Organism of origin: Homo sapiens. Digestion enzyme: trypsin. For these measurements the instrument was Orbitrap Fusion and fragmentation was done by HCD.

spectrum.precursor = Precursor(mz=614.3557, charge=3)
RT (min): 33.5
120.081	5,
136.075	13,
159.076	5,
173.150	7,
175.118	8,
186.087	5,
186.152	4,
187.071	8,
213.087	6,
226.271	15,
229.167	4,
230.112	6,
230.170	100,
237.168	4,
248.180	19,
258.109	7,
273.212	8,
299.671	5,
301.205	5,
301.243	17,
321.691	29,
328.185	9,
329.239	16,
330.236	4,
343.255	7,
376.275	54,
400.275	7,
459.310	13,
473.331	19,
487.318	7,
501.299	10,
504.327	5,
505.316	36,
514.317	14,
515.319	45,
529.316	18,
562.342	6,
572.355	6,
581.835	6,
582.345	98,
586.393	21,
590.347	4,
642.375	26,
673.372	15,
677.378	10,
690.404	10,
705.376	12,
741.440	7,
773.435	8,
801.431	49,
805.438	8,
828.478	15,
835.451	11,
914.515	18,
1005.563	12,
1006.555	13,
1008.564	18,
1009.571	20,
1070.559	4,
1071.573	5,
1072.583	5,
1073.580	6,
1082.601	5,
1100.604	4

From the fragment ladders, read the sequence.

Precursor record: m/z 614.3557 | charge 3+ | neutral mass 1840.045 Da.

y series (read from the C-terminus; start 19.018, water plus a proton):
y1 376.275: +357.257 = K(+229.16)
y2 505.316: +129.041 = E
y3 642.375: +137.059 = H
y4 741.440: +99.065 = V
y5 828.478: +87.038 = S
Interval from the last y ion to the full peptide (MH+): 1012.57 = a stretch that the mass alone does not identify

b series read N-terminus first; origin at a proton (1.007):
b1 301.205: +300.198 = A with the terminal +229.16
b2 400.275: +99.070 = V
b3 529.316: +129.041 = E
b5 673.372: +144.056 = perhaps G + S (order unknown)
b6 801.431: +128.059 = Q
b7 914.515: +113.084 = L/I
b ion 1100.604: +186.089 = perhaps W, or S + V (order unknown)

Between the cleavages of b 914.515 and y 828.478, by the precursor mass: 99.07 = V

From these steps alone: (+229.16)-AVE<144.056>QLVSVHEK(+229.16). Each L may be isoleucine.

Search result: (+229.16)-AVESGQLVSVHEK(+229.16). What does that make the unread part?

- SG: calculated 144.053, observed 144.056
Total: 1840.046 Da calculated, 1840.045 Da from the precursor.

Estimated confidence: near certain, 99%
Fragment ions: 230.170 (whole tag), 273.212 (a1), 301.205 (b1), 321.691 (y3(2+)), 376.275 (y1), 400.275 (b2), 505.316 (y2), 529.316 (b3), 642.375 (y3), 673.372 (b5), 741.440 (y4), 773.435 (a6), 801.431 (b6), 828.478 (y5), 914.515 (b7), 1082.601 (b9-H2O), 1100.604 (b9)